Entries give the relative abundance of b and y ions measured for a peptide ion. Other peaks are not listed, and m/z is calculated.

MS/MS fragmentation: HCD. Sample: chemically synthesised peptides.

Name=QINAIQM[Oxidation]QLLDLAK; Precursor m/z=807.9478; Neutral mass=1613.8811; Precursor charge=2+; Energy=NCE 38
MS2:
147.113, 1.000 y(1)
218.150, 0.600 y(2)
242.150, 0.675 b(2)
331.234, 0.500 y(3)
356.193, 0.475 b(3)
427.230, 0.325 b(4)
446.261, 0.725 y(4)
559.345, 0.525 y(5)
672.429, 0.275 y(6)
800.488, 0.125 y(7)
947.523, 0.225 y(8)
1075.582, 0.250 y(9)

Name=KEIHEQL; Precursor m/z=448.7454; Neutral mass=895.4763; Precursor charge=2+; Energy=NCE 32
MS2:
132.102, 0.484 y(1)
254.648, 0.187 b(4)(2+)
258.145, 0.125 b(2)
260.160, 0.187 y(2)
319.169, 0.969 b(5)(2+)
371.229, 0.250 b(3)
383.198, 0.812 b(6)(2+)
389.203, 0.094 y(3)
508.288, 1.000 b(4)
526.262, 0.812 y(4)
637.330, 0.984 b(5)
639.346, 0.297 y(5)
765.389, 0.250 b(6)
768.389, 0.469 y(6)

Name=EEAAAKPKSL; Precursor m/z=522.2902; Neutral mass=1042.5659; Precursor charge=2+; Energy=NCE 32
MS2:
132.102, 0.060 y(1)
219.134, 0.340 y(2)
259.092, 0.470 b(2)
330.130, 0.210 b(3)
347.229, 0.070 y(3)
357.729, 0.180 y(7)(2+)
393.248, 0.370 y(8)(2+)
401.167, 0.080 b(4)
444.282, 1.000 y(4)
456.743, 0.140 b(9)(2+)
457.769, 0.080 y(9)(2+)
472.204, 0.060 b(5)
572.377, 0.440 y(5)
643.414, 0.590 y(6)
714.451, 0.480 y(7)
785.488, 0.700 y(8)
825.446, 0.060 b(8)
912.479, 0.060 b(9)

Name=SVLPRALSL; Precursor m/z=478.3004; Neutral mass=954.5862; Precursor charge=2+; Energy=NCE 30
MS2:
132.102, 0.060 y(1)
187.108, 0.410 b(2)
219.134, 0.090 y(2)
300.192, 0.060 b(3)
328.708, 0.050 y(6)(2+)
385.250, 0.110 y(7)(2+)
559.356, 0.020 y(5)
624.383, 0.020 b(6)
656.409, 1.000 y(6)
737.467, 0.080 b(7)
769.493, 0.540 y(7)
824.499, 0.060 b(8)

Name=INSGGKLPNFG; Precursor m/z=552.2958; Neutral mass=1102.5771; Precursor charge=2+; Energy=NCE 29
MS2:
223.108, 0.420 y(2)
228.134, 0.940 b(2)
315.166, 0.150 b(3)
337.151, 0.050 y(3)
429.209, 0.010 b(5)
434.203, 0.550 y(4)
438.732, 0.020 y(9)(2+)
441.246, 0.030 b(9)(2+)
495.754, 0.060 y(10)(2+)
514.780, 0.040 b(10)(2+)
547.287, 0.160 y(5)
557.304, 0.190 b(6)
670.388, 0.150 b(7)
675.382, 0.030 y(6)
732.404, 0.160 y(7)
767.441, 0.020 b(8)
789.425, 0.380 y(8)
876.457, 1.000 y(9)
881.484, 0.190 b(9)
990.500, 0.340 y(10)

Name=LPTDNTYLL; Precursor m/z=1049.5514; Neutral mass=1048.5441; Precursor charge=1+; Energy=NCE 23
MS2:
211.144, 0.020 b(2)
312.192, 0.020 b(3)
427.219, 0.080 b(4)
541.262, 0.140 b(5)
623.340, 0.030 y(5)
642.309, 0.320 b(6)
738.367, 0.020 y(6)
805.373, 0.710 b(7)
839.415, 0.030 y(7)
918.457, 1.000 b(8)
936.467, 0.180 y(8)

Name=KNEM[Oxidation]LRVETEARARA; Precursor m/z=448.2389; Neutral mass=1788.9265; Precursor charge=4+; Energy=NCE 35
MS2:
237.151, 0.153 y(4)(2+)
243.145, 0.042 b(2)
272.669, 1.000 y(5)(2+)
317.193, 0.042 y(3)
387.714, 0.139 y(7)(2+)
424.577, 0.069 y(11)(3+)
444.242, 0.556 b(7)(2+)
473.589, 0.056 y(12)(3+)
501.770, 0.111 y(9)(2+)
508.763, 0.014 b(8)(2+)
516.603, 0.181 y(13)(3+)
554.618, 0.833 y(14)(3+)
559.287, 0.028 b(9)(2+)
623.808, 0.028 b(10)(2+)

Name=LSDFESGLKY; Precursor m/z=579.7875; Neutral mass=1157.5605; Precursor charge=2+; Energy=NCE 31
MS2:
201.123, 0.340 b(2)
310.176, 0.420 y(2)
316.150, 0.140 b(3)
480.282, 0.100 y(4)
567.314, 0.420 y(5)
696.356, 0.260 y(6)
736.315, 0.180 b(7)
843.425, 0.330 y(7)
958.452, 0.600 y(8)
1045.484, 1.000 y(9)

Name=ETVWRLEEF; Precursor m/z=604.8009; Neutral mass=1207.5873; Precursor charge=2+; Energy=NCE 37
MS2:
166.086, 0.790 y(1)
231.098, 0.140 b(2)
295.129, 0.040 y(2)
672.346, 0.100 b(5)
693.357, 0.390 y(5)
785.430, 0.060 b(6)
879.436, 1.000 y(6)
914.473, 0.190 b(7)
978.504, 0.550 y(7)
1043.516, 0.120 b(8)
1079.552, 0.070 y(8)

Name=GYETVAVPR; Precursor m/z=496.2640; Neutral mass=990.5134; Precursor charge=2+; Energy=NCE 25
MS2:
175.119, 0.020 y(1)
221.092, 0.440 b(2)
271.176, 0.020 y(5)(2+)
272.172, 0.330 y(2)
350.135, 0.130 b(3)
371.240, 0.220 y(3)
386.222, 0.030 y(7)(2+)
442.277, 1.000 y(4)
451.182, 0.110 b(4)
541.346, 0.370 y(5)
550.251, 0.050 b(5)
621.288, 0.030 b(6)
642.393, 0.590 y(6)
720.356, 0.010 b(7)
771.436, 0.330 y(7)

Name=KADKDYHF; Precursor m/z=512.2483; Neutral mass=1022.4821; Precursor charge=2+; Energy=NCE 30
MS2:
166.086, 0.081 y(1)
200.139, 0.081 b(2)
303.145, 0.302 y(2)
315.166, 0.128 b(3)
429.709, 1.000 b(7)(2+)
443.261, 0.105 b(4)
448.201, 0.093 y(7)(2+)
466.208, 0.372 y(3)
558.288, 0.198 b(5)
581.235, 0.081 y(4)
709.330, 0.128 y(5)
721.352, 0.093 b(6)
824.357, 0.326 y(6)
858.410, 0.081 b(7)
895.394, 0.477 y(7)

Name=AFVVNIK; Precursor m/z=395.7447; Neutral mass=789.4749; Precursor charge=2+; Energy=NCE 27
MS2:
147.113, 0.040 y(1)
219.113, 0.310 b(2)
260.197, 0.080 y(2)
286.692, 0.020 y(5)(2+)
318.181, 0.030 b(3)
360.226, 0.060 y(6)(2+)
374.240, 0.170 y(3)
473.308, 0.420 y(4)
572.377, 1.000 y(5)
719.445, 0.110 y(6)

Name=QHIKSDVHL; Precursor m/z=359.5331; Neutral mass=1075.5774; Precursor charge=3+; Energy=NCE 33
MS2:
132.102, 0.347 y(1)
266.125, 0.082 b(2)
269.161, 1.000 y(2)
349.695, 0.061 y(6)(2+)
368.229, 0.286 y(3)
379.209, 0.102 b(3)
473.249, 0.020 b(8)(2+)
483.256, 0.122 y(4)
570.288, 0.326 y(5)
698.383, 0.143 y(6)

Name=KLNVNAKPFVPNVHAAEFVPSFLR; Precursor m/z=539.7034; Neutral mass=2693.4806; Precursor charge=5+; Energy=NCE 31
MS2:
175.119, 0.090 y(1)
242.186, 0.020 b(2)
288.203, 0.030 y(2)
310.182, 0.680 y(5)(2+)
356.229, 0.020 b(3)
433.266, 0.020 b(8)(2+)
435.271, 0.120 y(3)
455.298, 0.030 b(4)
506.801, 0.040 b(9)(2+)
520.300, 0.130 b(14)(3+)
522.303, 0.380 y(4)
533.290, 0.030 y(9)(2+)
543.979, 0.150 b(15)(3+)
556.335, 0.100 b(10)(2+)
567.658, 0.220 b(16)(3+)
569.341, 0.020 b(5)
610.672, 0.670 b(17)(3+)
619.356, 1.000 y(5)
640.378, 0.080 b(6)
659.695, 0.110 b(18)(3+)
661.883, 0.020 b(12)(2+)
711.417, 0.070 b(13)(2+)
768.473, 0.090 b(7)
779.946, 0.030 b(14)(2+)
815.465, 0.030 b(15)(2+)
850.983, 0.020 b(16)(2+)
915.505, 0.100 b(17)(2+)
989.039, 0.020 b(18)(2+)
1111.662, 0.020 b(10)